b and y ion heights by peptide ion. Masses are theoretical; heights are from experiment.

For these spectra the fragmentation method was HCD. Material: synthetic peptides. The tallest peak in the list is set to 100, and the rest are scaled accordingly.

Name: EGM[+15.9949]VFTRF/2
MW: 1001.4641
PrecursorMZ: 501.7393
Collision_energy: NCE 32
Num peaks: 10
166.086 16 y1
187.071 4 b2
322.187 9 y2
334.107 11 b3
408.707 2 y6++
423.235 50 y3
570.303 100 y4
669.372 55 y5
816.407 2 y6
873.429 3 y7

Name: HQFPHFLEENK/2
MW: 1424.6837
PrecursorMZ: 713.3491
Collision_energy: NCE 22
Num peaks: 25
147.113 4 y1
261.156 28 y2
266.125 100 b2
390.198 13 y3
413.193 53 b3
507.256 3 y8++
510.246 1 b4
518.754 2 b8++
519.241 16 y4
580.790 1 y9++
583.275 7 b9++
632.325 12 y5
640.296 24 b10++
644.820 52 y10++
647.305 11 b5
779.393 12 y6
794.373 10 b6
907.457 11 b7
916.452 8 y7
1013.505 67 y8
1036.500 13 b8
1160.573 82 y9
1165.542 18 b9
1279.585 5 b10
1288.632 11 y10

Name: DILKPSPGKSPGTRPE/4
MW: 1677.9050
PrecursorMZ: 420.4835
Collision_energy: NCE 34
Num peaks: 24
148.060 16 y1
229.118 19 b2
245.113 9 y2
284.179 5 b5++
328.672 39 y6++
342.202 2 b3
342.517 14 y10+++
372.188 6 y7++
401.214 3 y3
403.879 9 y12+++
436.235 7 y8++
446.577 5 y13+++
464.746 9 y9++
502.262 6 y4
513.272 100 y10++
556.788 24 y11++
559.283 15 y5
605.315 45 y12++
656.336 47 y6
669.362 2 y13++
743.368 28 y7
871.463 3 y8
928.485 6 y9
1025.537 8 y10

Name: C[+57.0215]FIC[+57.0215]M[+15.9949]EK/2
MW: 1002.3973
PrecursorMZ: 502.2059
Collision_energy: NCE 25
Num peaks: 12
147.113 4 y1
276.155 2 y2
308.106 40 b2
348.656 5 y5++
421.190 11 b3
422.191 4 y6++
423.191 8 y3
581.221 1 b4
583.221 60 y4
696.305 100 y5
843.374 17 y6
857.299 2 b6

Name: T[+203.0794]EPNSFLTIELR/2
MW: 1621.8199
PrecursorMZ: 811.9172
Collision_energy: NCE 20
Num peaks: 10
288.203 1 y2
417.246 3 y3
434.177 1 b2
530.330 1 y4
595.332 100 y10++
631.377 2 y5
744.461 3 y6
891.530 1 y7
978.562 1 y8
1189.658 13 y10

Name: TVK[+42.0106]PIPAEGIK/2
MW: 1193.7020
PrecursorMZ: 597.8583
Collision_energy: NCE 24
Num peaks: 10
201.123 8 b2
317.218 1 y3
371.229 38 b3
497.800 98 y9++
547.334 2 y10++
581.366 1 b5
614.351 11 y6
727.435 2 y7
824.488 100 y8
994.593 17 y9

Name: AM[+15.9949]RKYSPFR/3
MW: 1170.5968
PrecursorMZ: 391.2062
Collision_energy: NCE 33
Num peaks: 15
175.119 38 y1
210.124 27 y3++
253.640 2 y4++
322.187 38 y2
333.673 3 b5++
375.181 4 b3
377.189 2 b6++
419.240 100 y3
477.269 12 y7++
503.276 6 b4
506.272 61 y4
550.787 5 y8++
666.339 1 b5
669.336 16 y5
797.430 4 y6

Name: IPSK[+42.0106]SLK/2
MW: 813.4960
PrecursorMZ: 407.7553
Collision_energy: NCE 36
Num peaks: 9
147.113 45 y1
211.144 2 b2
260.197 14 y2
347.229 32 y3
351.213 56 y6++
517.334 27 y4
555.314 6 b5
604.366 100 y5
701.419 66 y6

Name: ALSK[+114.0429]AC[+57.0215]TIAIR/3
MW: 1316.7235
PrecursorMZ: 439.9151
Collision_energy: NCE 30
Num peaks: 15
175.119 24 y1
185.128 45 b2
288.203 15 y2
359.240 100 y3
367.205 3 y6++
472.324 44 y4
514.298 4 b4
523.792 13 y8++
567.308 25 y9++
573.372 49 y5
585.336 6 b5
733.403 43 y6
745.366 4 b6
804.440 90 y7
846.414 6 b7

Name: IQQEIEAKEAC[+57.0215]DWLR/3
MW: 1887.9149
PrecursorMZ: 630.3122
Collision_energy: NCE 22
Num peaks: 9
242.150 32 b2
370.208 5 b3
499.251 3 b4
574.779 8 y9++
639.301 8 y10++
695.843 11 y11++
760.364 18 y12++
824.393 100 y13++
888.423 13 y14++

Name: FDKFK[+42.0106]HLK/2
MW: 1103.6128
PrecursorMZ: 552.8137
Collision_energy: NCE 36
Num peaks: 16
147.113 91 y1
260.197 40 y2
263.103 11 b2
391.198 10 b3
397.256 50 y3
421.766 43 y6++
423.219 19 b6++
479.279 36 y7++
538.266 16 b4
567.361 50 y4
708.372 16 b5
714.430 100 y5
842.525 41 y6
845.430 31 b6
957.552 36 y7
958.515 14 b7

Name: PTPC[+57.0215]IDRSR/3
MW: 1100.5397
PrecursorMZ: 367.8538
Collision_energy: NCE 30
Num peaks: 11
175.119 5 y1
199.108 8 b2
209.630 6 y3++
262.151 4 y2
323.685 3 y5++
403.701 14 y6++
418.252 7 y3
452.227 100 y7++
502.751 22 y8++
646.363 2 y5
806.394 2 y6

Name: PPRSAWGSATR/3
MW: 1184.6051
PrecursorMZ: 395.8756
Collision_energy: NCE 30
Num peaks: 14
175.119 7 y1
255.145 2 b5++
276.167 2 y2
347.204 5 y3
376.696 1 b7++
434.236 8 y4
491.257 23 y5
496.257 2 y9++
509.283 5 b5
544.783 100 y10++
677.337 3 y6
748.374 2 y7
752.384 1 b7
835.406 5 y8